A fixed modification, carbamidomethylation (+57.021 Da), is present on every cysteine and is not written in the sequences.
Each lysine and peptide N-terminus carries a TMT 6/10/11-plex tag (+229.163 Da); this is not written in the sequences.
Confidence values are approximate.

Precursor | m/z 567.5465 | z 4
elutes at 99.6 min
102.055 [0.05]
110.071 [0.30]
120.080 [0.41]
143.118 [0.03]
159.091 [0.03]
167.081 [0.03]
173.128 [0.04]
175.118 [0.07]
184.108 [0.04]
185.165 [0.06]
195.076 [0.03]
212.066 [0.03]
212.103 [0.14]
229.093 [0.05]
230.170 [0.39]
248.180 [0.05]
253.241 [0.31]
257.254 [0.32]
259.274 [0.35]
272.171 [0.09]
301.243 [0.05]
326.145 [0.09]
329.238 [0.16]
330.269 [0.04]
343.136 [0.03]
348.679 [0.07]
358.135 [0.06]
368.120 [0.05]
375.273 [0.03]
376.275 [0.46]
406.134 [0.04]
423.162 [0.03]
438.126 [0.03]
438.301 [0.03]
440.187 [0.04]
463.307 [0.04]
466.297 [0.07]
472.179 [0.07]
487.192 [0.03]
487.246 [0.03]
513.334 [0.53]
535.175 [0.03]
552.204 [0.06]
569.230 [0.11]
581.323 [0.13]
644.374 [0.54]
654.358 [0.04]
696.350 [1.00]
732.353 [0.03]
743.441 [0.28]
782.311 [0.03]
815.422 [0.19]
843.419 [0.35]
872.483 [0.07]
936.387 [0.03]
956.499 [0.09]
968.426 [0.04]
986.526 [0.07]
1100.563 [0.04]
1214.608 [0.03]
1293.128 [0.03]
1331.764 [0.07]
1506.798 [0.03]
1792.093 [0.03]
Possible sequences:
1. VHDDFIPNNNEVMHK (prob. 99%)
Modified residues: only the fixed ones
Molecular formula: C94[13C]8H157N25[15N]2O29S
Calculated monoisotopic mass: 2266.1570 Da
Precursor error: -0.1 ppm
Intensity explained: 74%
Bonds covered: 14 of 14
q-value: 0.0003
From protein: Uncharacterized protein (MGAL_10B008064, A0A8B6E8Z8)
Protein positions: 92-106
Species: Mytilus galloprovincialis
Precursor neutral mass: 2266.157 Da
Residues the ladder does not order: none
Assigned peaks:
102.06,Imm-E
110.07,Imm-H
120.08,Imm-F
184.11,internal PN-CO
212.10,internal PN
229.09,internal NN
230.17,tag ion
301.24,a1
326.15,internal PNN
329.24,b1
343.14,internal NNN
348.68,b4²⁺
358.14,internal NNE
368.12,internal HDD
376.28,y1
438.30,a2
440.19,internal PNNN
466.30,b2
472.18,internal NNNE
513.33,y2
569.23,internal PNNNE
581.32,b3
644.37,y3
696.35,b4
743.44,y4
815.42,a5
843.42,b5
872.48,y5
956.50,b6
986.53,y6
1100.56,y7
1214.61,y8

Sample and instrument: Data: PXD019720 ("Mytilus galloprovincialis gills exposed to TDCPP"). Sample species: Mytilus galloprovincialis. Recorded for this sample: run type: fraction series; material: gills; mixed conditions: control, solvent control (acetone) and TDCPP 10 µg/L at 7 and 28 days; extract: high pH reversed-phase peptide fraction; fraction: fraction 4. enzyme=trypsin. MS instrument: LTQ Orbitrap Elite.